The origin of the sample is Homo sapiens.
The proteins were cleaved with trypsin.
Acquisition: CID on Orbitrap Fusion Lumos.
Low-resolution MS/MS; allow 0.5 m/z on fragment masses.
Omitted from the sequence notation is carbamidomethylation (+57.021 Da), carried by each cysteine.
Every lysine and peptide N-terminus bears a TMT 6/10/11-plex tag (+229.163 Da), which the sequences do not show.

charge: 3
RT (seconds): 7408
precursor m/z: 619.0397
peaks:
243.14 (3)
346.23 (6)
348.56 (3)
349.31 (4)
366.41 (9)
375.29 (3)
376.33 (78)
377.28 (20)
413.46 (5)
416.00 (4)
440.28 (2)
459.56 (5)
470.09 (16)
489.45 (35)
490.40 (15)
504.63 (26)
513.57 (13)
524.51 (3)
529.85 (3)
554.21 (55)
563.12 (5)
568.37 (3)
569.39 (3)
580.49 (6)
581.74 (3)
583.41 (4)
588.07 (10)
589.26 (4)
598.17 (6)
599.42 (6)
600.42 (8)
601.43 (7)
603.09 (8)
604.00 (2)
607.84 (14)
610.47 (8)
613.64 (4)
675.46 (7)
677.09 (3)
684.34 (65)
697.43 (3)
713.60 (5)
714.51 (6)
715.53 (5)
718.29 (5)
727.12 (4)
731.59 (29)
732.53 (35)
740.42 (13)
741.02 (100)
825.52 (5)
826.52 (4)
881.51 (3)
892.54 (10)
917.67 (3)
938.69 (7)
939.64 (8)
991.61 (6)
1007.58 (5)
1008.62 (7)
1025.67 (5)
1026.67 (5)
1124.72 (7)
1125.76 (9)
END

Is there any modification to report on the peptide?
No, there is none to report.

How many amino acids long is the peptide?
12 amino acid residues.

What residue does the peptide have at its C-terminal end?
K, that is, lysine.

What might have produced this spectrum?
{"PLQEQLSVNQIK": 0.99}

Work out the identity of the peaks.
366.41 -> y4++, 376.33 -> y1, 377.28 -> y1 M+1, 440.28 -> b2, 459.56 -> y6++, 470.09 -> b6++, 489.45 -> y2, 490.40 -> y2 M+1, 504.63 -> b7-H2O++, 513.57 -> b7++, 554.21 -> b8-H2O++, 568.37 -> b3, 684.34 -> b10++, 697.43 -> b4, 714.51 -> y4-NH3, 731.59 -> y4, 740.42 -> b11++, 825.52 -> b5, 917.67 -> y6, 938.69 -> b6, 1025.67 -> b7, 1124.72 -> b8